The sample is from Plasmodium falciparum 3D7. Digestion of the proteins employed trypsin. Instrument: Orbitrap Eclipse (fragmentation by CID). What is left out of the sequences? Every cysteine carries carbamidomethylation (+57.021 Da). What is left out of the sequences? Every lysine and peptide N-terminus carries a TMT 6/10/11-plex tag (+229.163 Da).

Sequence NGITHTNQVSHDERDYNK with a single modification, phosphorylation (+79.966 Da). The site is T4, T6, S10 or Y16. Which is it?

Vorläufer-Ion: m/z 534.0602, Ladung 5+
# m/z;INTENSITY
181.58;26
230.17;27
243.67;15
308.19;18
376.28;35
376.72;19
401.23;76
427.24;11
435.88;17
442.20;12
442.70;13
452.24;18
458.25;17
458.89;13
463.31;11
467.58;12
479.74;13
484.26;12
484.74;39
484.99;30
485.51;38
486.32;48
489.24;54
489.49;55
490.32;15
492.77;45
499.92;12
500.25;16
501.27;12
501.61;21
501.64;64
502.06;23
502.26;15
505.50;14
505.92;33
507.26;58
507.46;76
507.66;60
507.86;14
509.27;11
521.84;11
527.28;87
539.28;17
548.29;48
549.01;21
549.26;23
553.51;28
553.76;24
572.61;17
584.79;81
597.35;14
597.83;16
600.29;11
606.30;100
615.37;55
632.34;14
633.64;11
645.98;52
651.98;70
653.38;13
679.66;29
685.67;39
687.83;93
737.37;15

Take b7++ at 484.26, b8++ at 548.29 and b9++ at 597.83: this evidence fits S10 and not T6. A modification at S10 accounts for b5++ at 376.72, b8++ at 548.29 and b4+ at 615.37, whereas one at T4 does not. y8+++ at 435.88, y6++ at 527.28 and y7++ at 584.79 will fit S10 but will not fit Y16. Modification site S10, peptide NGITHTNQVS[+79.9663]HDERDYNK.

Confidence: near certain, 99%
Fragment ions:
ion	m/z
tag ion	230.17
y1+	376.28
b5++	376.72
b2+	401.23
b6++	427.24
y8+++	435.88
b7++	484.26
a3+	486.32
y2+	490.32
y6++	527.28
b8-H2O++	539.28
b8++	548.29
y7++	584.79
b4-H2O+	597.35
b9++	597.83
b4+	615.37
b10-H3PO4++	632.34
y3+	653.38
y9-H3PO4++	687.83
y10-H3PO4++	737.37